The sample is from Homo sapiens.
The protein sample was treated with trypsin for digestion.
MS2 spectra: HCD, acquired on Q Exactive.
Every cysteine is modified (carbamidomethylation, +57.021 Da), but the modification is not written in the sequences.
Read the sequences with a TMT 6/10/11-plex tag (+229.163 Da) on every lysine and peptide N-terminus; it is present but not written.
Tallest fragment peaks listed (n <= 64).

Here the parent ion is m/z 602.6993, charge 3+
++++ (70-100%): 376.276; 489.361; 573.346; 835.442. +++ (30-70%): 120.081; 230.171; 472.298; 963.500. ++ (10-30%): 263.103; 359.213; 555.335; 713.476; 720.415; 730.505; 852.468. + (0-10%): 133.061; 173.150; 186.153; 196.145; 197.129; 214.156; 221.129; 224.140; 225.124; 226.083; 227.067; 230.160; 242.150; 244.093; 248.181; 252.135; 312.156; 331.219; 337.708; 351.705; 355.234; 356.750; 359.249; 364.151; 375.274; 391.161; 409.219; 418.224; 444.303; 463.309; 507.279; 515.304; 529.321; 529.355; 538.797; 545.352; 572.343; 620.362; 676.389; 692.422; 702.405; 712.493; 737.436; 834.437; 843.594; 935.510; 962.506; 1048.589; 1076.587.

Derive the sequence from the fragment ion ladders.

With m/z 602.6993 and charge 3+, the precursor has a neutral mass of 1805.076 Da.

Beginning at water plus a proton (19.018), read the y ions from the C-terminus:
y1 376.276: +357.258 = K(+229.16)
y2 489.361: +113.085 = L/I
y4 730.505: +241.144 = a gap that could be L/I + Q
y5 843.594: +113.089 = L/I
Remaining mass between the last y ion and MH+: 962.49 = an unassigned stretch

b series, read from the N-terminus, starting from a proton (1.007):
b1 359.213: +358.206 = E with the terminal +229.16
b2 472.298: +113.085 = L/I
b3 573.346: +101.048 = T
b4 720.415: +147.069 = F
b5 835.442: +115.027 = D
b6 963.500: +128.058 = Q
b7 1076.587: +113.087 = L/I

These singly charged ions give only part of the sequence: ELTFDQL[gap 241.144]LK. Any L could be I.

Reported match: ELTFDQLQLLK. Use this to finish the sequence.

241.144 Da is QL, whose residues add up to 241.143.
Total: 1805.070 Da calculated, 1805.076 Da from the precursor.

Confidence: confident
Ions assigned:
- 120.081: imm(F)
- 214.156: QL-28 internal
- 230.171: whole tag
- 242.150: QL internal
- 244.093: DQ internal
- 263.103: FD internal
- 331.219: a1
- 355.234: LQL internal
- 359.213: b1
- 359.249: y1-17
- 364.151: TFD internal
- 376.276: y1
- 391.161: FDQ internal
- 444.303: a2
- 472.298: b2
- 489.361: y2
- 545.352: a3
- 555.335: b3-18
- 573.346: b3
- 692.422: a4
- 702.405: b4-18
- 712.493: y4-18
- 713.476: y4-17
- 720.415: b4
- 730.505: y4
- 835.442: b5
- 843.594: y5
- 935.510: a6
- 963.500: b6
- 1048.589: a7
- 1076.587: b7